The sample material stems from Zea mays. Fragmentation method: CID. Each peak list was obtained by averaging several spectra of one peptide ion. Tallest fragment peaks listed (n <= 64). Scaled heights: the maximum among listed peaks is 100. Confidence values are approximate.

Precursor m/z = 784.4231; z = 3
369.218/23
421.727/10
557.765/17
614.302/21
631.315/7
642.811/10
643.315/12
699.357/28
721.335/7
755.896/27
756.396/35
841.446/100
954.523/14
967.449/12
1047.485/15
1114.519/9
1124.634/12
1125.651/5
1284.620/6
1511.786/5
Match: KESPGGPWQFIGLLPLFDPPR (0.90)
Elemental formula: C113H167N27O28
Theoretical neutral mass: 2350.2474 Da
Intensity explained: 90%
Ion assignments: 369.22 = y3 +PPR; 631.32 = y5 +FD; 841.45 = y7 +PL; 954.52 = y8 +L; 1124.63 = y10 +GL; 967.45 = b9; 1114.52 = b10 +F; 557.77 = b10^2; 614.30 = b11^2 +I; 1284.62 = b12 +G; 642.81 = b12^2; 699.36 = b13^2 +L; 755.90 = b14^2 +L; 643.32 = b12^2 iso1; 756.40 = b14^2 iso1; 1125.65 = y10 iso1